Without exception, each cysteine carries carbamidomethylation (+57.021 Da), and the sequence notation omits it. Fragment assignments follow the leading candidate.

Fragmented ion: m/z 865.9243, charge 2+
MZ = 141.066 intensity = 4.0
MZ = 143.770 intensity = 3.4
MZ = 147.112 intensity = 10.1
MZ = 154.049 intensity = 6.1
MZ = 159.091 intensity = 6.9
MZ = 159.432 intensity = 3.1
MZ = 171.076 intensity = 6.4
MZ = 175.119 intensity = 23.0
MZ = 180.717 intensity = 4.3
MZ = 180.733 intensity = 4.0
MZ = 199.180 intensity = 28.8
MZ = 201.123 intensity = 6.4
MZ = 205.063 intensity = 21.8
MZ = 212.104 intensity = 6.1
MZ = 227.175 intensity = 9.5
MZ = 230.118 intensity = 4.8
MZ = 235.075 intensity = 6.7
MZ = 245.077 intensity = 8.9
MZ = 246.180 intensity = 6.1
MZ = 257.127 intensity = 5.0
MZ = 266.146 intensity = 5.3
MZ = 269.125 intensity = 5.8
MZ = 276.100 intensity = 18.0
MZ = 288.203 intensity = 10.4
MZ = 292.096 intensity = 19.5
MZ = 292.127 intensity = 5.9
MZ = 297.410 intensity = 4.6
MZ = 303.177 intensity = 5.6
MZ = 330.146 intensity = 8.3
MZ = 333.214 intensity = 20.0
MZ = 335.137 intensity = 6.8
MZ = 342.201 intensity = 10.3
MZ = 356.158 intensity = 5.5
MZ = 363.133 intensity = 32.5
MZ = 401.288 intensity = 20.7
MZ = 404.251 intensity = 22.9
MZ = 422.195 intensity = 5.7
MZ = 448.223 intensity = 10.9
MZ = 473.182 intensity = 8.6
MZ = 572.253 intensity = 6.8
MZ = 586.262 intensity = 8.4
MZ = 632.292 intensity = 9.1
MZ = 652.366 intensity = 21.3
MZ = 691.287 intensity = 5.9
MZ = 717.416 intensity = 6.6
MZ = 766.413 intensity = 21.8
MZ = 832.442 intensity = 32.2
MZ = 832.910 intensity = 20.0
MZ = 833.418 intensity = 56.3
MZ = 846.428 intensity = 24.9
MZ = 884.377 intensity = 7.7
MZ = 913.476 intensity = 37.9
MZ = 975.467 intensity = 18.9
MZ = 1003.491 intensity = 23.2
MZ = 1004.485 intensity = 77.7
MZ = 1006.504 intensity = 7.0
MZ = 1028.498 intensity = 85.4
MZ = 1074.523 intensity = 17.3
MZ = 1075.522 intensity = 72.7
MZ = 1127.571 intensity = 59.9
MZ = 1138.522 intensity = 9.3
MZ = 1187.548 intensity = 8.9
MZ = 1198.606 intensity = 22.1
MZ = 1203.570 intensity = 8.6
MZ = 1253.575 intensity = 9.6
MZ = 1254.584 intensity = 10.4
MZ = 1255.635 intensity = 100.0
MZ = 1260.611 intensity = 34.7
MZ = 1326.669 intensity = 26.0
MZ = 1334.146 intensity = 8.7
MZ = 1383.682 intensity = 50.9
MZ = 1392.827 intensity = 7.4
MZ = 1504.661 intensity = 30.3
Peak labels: 147.11 = y1 +K | 246.18 = y2 +V | 333.21 = y3 +S | 404.25 = y4 +A | 652.37 = y6 +TF | 766.41 = y7 +N | 913.48 = y8 +F | 1028.50 = y9 +D | 1127.57 = y10 +V | 1198.61 = y11 +A | 1255.64 = y12 +G | 1326.67 = y13 +A | 1383.68 = y14 +G | 201.12 = b2 +IS | 330.15 = b3-18 | 586.26 = b7-18 | 276.10 = int(M[Oxidation]GA) | 292.10 = int(SM[Oxidation]G) | 363.13 = int(SM[Oxidation]GA)
Proposed sequence: ISM[Oxidation]GAGAVDFNTFASVK [almost certain]
Chemical formula: C76H119N19O25S
Error: -0.3 ppm
Intensity explained: 43%
From protein: Transporter (B9G79_10295, A0A1Z3N8Y2)
Protein positions: 69-85
Precursor neutral mass: 1729.834 Da
Order not shown by the fragments: I1-S2, T12-F13

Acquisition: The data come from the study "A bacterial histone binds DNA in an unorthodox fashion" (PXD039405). The sample: organism: Bdellovibrio bacteriovorus; material: cells; extract: whole cell extract; method: Q Exactive, HCD, 120 min gradient. Digested with trypsin. The fragmentation method was HCD.